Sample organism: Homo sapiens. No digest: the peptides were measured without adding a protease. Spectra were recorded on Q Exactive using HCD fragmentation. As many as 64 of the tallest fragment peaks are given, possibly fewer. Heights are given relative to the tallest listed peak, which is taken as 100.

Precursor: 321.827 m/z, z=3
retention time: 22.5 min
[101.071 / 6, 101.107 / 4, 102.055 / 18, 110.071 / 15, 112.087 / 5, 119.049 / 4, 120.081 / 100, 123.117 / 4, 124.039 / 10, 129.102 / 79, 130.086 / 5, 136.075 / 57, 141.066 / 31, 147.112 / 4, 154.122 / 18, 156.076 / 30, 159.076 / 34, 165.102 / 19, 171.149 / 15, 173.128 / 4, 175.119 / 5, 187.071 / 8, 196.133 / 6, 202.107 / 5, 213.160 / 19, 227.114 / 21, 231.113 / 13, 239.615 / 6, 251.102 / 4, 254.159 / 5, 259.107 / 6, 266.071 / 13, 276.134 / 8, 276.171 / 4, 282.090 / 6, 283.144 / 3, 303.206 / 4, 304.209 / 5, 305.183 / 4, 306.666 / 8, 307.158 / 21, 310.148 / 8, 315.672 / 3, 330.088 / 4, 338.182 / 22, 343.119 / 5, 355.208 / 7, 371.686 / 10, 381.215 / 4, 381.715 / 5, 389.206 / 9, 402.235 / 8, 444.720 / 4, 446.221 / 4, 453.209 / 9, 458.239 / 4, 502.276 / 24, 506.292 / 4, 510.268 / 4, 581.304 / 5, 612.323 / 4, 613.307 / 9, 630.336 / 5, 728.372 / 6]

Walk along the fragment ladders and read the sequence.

With m/z 321.827 and charge 3+, the precursor has a neutral mass of 962.459 Da.

y series | from C-terminus | start H2O + H+ (19.018):
y1 156.076: +137.058 = H
y2 227.114: +71.038 = A
y3 355.208: +128.094 = K
y4 502.276: +147.068 = F
y5 630.336: +128.060 = Q
Whole peptide (MH+) minus the last y ion: 333.13 = perhaps F + W, or M(+15.99) + W (order unknown)

These steps get as far as [gap 333.13]QFKAH, leaving the gaps open.

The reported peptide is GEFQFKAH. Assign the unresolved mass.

Gap 333.13 -> GEF (333.132)
Total: 962.461 Da calculated, 962.459 Da from the precursor.

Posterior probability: 99%
Fragment annotation:
  156.076 y1
  227.114 y2
  355.208 y3
  502.276 y4
  630.336 y5
  315.672 y5++
  389.206 y6++
  187.071 b2
  338.182 y3-NH3
  613.307 y5-NH3
  307.158 y5-NH3++
  444.720 y7-H2O++
  159.076 a2
  101.071 immonium Q
  101.107 immonium K
  102.055 immonium E
  110.071 immonium H
  120.081 immonium F